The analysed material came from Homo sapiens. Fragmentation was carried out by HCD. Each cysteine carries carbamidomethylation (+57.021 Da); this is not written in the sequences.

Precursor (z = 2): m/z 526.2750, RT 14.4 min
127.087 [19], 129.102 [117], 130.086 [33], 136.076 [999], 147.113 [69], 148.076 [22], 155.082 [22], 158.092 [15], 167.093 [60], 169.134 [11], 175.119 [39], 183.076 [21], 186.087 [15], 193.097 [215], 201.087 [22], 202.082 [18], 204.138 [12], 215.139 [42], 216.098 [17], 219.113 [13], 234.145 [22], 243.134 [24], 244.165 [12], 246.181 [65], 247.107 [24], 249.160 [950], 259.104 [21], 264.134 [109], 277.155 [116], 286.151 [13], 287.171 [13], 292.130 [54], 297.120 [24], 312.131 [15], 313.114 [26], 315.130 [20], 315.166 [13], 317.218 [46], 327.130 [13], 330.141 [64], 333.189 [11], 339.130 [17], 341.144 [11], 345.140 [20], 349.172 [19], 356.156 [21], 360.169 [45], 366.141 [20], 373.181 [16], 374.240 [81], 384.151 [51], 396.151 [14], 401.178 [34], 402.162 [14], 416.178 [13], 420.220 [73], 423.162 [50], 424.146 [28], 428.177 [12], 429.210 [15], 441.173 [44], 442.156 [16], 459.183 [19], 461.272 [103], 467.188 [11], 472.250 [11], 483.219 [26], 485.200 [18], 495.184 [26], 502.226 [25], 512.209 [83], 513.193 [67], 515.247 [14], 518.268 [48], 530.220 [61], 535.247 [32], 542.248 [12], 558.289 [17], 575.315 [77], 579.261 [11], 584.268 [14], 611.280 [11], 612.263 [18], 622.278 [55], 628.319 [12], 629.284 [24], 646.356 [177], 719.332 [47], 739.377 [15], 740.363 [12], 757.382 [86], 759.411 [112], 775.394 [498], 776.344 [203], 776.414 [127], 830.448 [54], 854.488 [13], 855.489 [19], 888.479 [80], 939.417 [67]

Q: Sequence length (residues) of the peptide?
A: 10 residues.

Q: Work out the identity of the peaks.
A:
147.113,y1 +K
246.181,y2 +V
317.218,y3 +A
374.240,y4 +G
461.272,y5 +S
575.315,y6 +N
646.356,y7 +A
775.394,y8 +E
888.479,y9 +I
277.155,b2 +YI
129.102,y1-H2O
130.086,y1-NH3
558.289,y6-NH3
315.166,y7-NH3^2
757.382,y8-H2O
249.160,a2
158.092,internal AN-CO
183.076,internal EA-H2O
186.087,internal AN
201.087,internal EA
202.082,internal NS
215.139,internal IE-CO
216.098,internal SGA
243.134,internal IE
259.104,internal NSG
297.120,internal EAN-H2O
315.130,internal EAN
330.141,internal ANSG
402.162,internal EANS
136.076,imm(Y)

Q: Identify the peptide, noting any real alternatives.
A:
#1 YIEANSGAVK - firm

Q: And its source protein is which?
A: RuvB-like 1 (RUVBL1, Q9Y265), residues 192 to 201.

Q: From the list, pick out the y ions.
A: y1, y2, y3, y4, y5, y6, y7, y8 and y9.